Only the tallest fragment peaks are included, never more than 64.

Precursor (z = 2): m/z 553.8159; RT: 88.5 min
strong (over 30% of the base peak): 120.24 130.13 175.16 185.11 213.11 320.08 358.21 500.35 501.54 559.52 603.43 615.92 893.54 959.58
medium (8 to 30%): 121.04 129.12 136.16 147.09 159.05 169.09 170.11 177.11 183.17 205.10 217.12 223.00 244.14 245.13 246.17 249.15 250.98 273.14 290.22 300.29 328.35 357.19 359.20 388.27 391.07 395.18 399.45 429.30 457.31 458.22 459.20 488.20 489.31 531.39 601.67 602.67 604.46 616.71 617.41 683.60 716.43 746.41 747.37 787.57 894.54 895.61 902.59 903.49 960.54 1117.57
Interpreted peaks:
y1-H2O 129.12
y1 147.09
a2 177.11
b2 205.10
y2 246.17
b3 320.08
b4 391.07
y4-NH3 489.31
y5 603.43
y5+i 604.46
y6 716.43
y7 787.57
y8 902.59
y8+i 903.49
y9 959.58
Possible sequences:
- FGDALPFLVK (high, 99%)
PTMs: none | Calculated monoisotopic mass: 1105.6172 Da | Precursor mass error: +0.1 ppm | Explained intensity: 25% | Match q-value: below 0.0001 | From protein: mannose-6-phosphate isomerase (manA, I7G517) | Position in protein: 77-86 | Taxon: Mycolicibacterium smegmatis | Precursor neutral mass: 1105.617 Da | Residues whose order the peaks leave open: P6-L8

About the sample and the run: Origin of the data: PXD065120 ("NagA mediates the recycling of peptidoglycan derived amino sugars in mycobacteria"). The biological source of the sample is Mycolicibacterium smegmatis. Recorded for this sample: material: whole cells; medium: Middlebrook 7H9; time: mid-exponential phase (OD600 0.8); genotype: wild type. Cleaved with trypsin. Data were collected on Orbitrap Fusion. The fragment scans are low resolution (about ±0.5 m/z).